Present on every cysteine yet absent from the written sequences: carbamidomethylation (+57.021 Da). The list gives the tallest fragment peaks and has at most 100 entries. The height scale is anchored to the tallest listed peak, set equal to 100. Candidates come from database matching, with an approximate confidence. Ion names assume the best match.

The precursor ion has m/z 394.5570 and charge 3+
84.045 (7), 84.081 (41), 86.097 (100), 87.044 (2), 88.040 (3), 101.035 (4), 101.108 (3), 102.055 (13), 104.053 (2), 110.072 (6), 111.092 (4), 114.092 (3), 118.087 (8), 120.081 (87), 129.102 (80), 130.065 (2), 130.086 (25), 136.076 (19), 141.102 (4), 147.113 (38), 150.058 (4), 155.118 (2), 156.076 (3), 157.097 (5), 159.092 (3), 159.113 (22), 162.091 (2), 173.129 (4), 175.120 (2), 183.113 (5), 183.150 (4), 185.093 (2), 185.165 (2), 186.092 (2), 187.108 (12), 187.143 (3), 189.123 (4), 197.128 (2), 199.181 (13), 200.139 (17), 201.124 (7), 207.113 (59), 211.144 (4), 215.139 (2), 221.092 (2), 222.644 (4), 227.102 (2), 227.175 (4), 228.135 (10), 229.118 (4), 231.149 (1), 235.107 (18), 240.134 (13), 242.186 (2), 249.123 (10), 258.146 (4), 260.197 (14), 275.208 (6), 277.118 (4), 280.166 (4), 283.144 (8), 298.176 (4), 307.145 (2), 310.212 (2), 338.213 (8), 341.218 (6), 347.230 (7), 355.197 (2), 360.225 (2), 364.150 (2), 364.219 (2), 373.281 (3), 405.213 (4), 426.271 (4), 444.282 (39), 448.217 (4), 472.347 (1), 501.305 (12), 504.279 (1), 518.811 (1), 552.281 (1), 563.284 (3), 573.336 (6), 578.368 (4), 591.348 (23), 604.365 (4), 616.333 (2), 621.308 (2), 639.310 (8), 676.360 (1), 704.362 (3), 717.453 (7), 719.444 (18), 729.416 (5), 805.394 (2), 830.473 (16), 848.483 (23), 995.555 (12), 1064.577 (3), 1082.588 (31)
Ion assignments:
147.113  y1 +K
260.197  y2 +L
347.230  y3 +S
444.282  y4 +P
222.644  y4++
591.348  y5 +F
719.444  y6 +K
360.225  y6++
848.483  y7 +E
995.555  y8 +F
1082.588  y9 +S
187.108  b2 +VS
129.102  y1-H2O
130.086  y1-NH3
242.186  y2-H2O
426.271  y4-H2O
573.336  y5-H2O
830.473  y7-H2O
1064.577  y9-H2O
159.113  a2
157.097  internal-PS-CO
173.129  internal-SL-CO
183.113  internal-SL-H2O
185.093  internal-PS
201.124  internal-SL
207.113  internal-SF-CO
235.107  internal-SF
240.134  internal-EK-H2O
249.123  internal-FE-CO
258.146  internal-EK
277.118  internal-FE
280.166  internal-PSL-H2O
298.176  internal-PSL
364.150  internal-SFE
405.213  internal-FEK
552.281  internal-FEKF
84.045  Imm-E-H2O
84.081  Imm-K-NH3
86.097  Imm-L/I
101.108  Imm-K
102.055  Imm-E
120.081  Imm-F
Ranking:
* VSFEKFPSLK, 99%
Modifications: none
Calculated mass: 1180.6492 Da
Error: -0.0 ppm
Bonds covered: 9 of 9
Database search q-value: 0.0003
Protein match: acetyl-CoA C-acetyltransferase (NEMVEDRAFT_v1g239738, A7RPB4)
Protein positions: 223-232
Protein's organism: Nematostella vectensis
Observed mass: 1180.649 Da
Residues whose order the peaks leave open: none

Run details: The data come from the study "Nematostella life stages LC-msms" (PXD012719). The origin of the sample is Nematostella vectensis. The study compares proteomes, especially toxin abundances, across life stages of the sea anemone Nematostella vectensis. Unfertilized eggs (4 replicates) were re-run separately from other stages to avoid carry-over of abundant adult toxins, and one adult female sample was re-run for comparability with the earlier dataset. Proteins were subjected to digestion with trypsin. Instrument: Q Exactive. The peak lists were processed by MaxQuant, which moves fragments of known charge to their 1+ m/z.